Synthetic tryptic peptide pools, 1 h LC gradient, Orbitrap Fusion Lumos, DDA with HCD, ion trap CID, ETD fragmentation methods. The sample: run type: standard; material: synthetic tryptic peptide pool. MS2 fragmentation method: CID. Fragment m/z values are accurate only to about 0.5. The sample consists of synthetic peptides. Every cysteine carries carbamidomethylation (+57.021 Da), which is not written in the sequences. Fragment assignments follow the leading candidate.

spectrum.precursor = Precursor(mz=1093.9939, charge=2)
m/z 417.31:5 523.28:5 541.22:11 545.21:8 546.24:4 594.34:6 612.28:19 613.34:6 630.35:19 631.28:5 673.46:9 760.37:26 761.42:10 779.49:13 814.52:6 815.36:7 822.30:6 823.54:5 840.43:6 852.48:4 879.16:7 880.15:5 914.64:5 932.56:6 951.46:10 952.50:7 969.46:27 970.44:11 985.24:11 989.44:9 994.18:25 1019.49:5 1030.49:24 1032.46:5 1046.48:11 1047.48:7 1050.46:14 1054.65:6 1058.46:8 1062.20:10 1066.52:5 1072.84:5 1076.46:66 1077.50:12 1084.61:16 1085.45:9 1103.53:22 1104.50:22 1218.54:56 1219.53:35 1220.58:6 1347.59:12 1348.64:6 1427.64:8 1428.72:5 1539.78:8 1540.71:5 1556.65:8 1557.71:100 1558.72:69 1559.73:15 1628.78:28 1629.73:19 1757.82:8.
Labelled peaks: 417.31 -> y3 | 541.22 -> b6-H2O | 545.21 -> y5 | 612.28 -> b7-H2O | 613.34 -> b7-H2O 13C | 630.35 -> b7 | 631.28 -> b7 13C | 673.46 -> y7 | 760.37 -> y8 | 761.42 -> y8 13C | 779.49 -> y17²⁺ | 815.36 -> y18²⁺ | 822.30 -> b9-H2O | 840.43 -> b9 | 932.56 -> y10 | 951.46 -> b10-H2O | 952.50 -> b10-H2O 13C | 969.46 -> b10 | 970.44 -> b10 13C | 989.44 -> y11 | 994.18 -> y22²⁺ | 1046.48 -> y12 | 1047.48 -> y12 13C | 1058.46 -> y23²⁺ | 1066.52 -> b11-H2O | 1084.61 -> b11 | 1085.45 -> b11 13C | 1103.53 -> y13 | 1218.54 -> y14 | 1219.53 -> y14 13C | 1347.59 -> y15 | 1348.64 -> y15 13C | 1427.64 -> b16 | 1428.72 -> b16 13C | 1539.78 -> y17-H2O | 1557.71 -> y17 | 1558.72 -> y17 13C | 1628.78 -> y18 | 1629.73 -> y18 13C | 1757.82 -> y19
Plausible peptides:
1. AEGTAEAPLEN[+0.9840]GGGGDSGAGALER (0.99)
Modifications: deamidation on N11
Chemical formula: C87H139N27O39
Theoretical neutral mass: 2185.9723 Da
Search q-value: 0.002
Precursor neutral mass: 2185.973 Da
Stretches of unproven order: G3-A5, P8-L9, G15-D16, G18-A19, G20-A21, L22-R24